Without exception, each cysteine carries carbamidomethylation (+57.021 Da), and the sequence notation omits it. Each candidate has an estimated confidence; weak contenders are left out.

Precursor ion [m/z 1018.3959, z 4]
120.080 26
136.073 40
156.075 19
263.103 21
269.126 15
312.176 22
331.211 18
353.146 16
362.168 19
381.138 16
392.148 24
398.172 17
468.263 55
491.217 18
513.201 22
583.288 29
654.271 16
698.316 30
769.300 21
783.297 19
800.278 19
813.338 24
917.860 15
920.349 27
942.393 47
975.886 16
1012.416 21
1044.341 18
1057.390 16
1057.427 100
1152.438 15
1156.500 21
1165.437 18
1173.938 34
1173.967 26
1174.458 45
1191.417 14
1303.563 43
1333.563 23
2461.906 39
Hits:
#1 FDVEYDGWGTYFEDPNGEDGDDEDFVDEDDDGVRH	near certain, 99%
Chemical formula: C175H228N42O72
Monoisotopic mass: 4069.5471 Da
Precursor error: +1.8 ppm
Cleavages seen: 20 of 34
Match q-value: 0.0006
Source protein: Regulator of ribonuclease activity B (rraB, P0AF91)
Observed mass: 4069.554 Da
Peaks accounted for: 120.080 Imm-F; 136.073 Imm-Y; 156.075 y1; 263.103 b2; 312.176 y2; 353.146 y9(3+); 362.168 b3; 398.172 y7-H2O(2+); 468.263 y4; 491.217 b4; 583.288 y5; 654.271 b5; 698.316 y6; 769.300 b6; 813.338 y7; 917.860 y16(2+); 942.393 y8; 1012.416 b8; 1057.427 y9; 1156.500 y10; 1165.437 y21-NH3(2+); 1173.938 y21(2+); 1303.563 y11; 1333.563 b11; 2461.906 y22

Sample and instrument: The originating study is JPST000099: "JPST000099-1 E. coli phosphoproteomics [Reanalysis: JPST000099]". The sample was prepared from Escherichia coli. Peptides were generated by digestion with trypsin. For these measurements the instrument was TripleTOF 5600.